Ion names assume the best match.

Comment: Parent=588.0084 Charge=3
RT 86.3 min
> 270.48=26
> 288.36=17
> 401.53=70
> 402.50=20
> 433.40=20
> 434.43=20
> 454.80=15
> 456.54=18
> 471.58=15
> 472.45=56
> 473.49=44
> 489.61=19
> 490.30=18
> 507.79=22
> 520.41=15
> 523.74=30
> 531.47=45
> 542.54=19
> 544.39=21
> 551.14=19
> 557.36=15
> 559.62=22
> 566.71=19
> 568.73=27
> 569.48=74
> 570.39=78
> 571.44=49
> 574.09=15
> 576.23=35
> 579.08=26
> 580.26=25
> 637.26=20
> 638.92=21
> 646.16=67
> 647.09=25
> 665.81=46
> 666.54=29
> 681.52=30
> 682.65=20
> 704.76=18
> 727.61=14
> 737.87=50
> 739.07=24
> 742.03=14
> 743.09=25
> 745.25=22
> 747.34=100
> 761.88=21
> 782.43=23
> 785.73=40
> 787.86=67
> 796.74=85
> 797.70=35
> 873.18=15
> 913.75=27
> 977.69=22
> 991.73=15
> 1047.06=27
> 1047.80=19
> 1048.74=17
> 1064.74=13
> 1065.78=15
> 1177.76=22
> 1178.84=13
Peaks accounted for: 288.36: y2 +IR, 401.53: y3 +I, 472.45: y4 +A, 785.73: y7 +SII, 913.75: y8 +Q, 665.81: y12^2, 747.34: y13^2 +Y, 796.74: y14^2 +V, 433.40: b4, 520.41: b5 +S, 977.69: b9, 489.61: b9^2, 1064.74: b10 +S, 1177.76: b11 +I, 646.16: b12^2 +I, 681.52: b13^2 +A, 637.26: b12-18^2, 402.50: y3 iso1, 1178.84: b11 iso1
Peptide call: AVVYSN[+0.9840]TIQSIIAIIR
Confidence: leaning
Other possibilities: AVVYSNTIQ[+0.9840]SIIAIIR (doubtful)
Same sequence; the site is what is uncertain.
From protein: Guanine nucleotide-binding protein G(i) subunit alpha-1 (Gnai1, B2RSH2) | Protein positions: 71-86 | Neutral mass: 1761.003 Da

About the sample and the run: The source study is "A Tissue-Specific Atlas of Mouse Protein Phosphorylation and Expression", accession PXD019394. This sample is of Mus musculus origin. Recorded for this sample: run type: fraction series; material: brain; extract: whole proteome, in-gel tryptic digest; fraction: 9. The protein sample was treated with trypsin for digestion. MS2 spectra: CID, acquired on LTQ Orbitrap. MS2 resolution: low (0.5 m/z tolerance).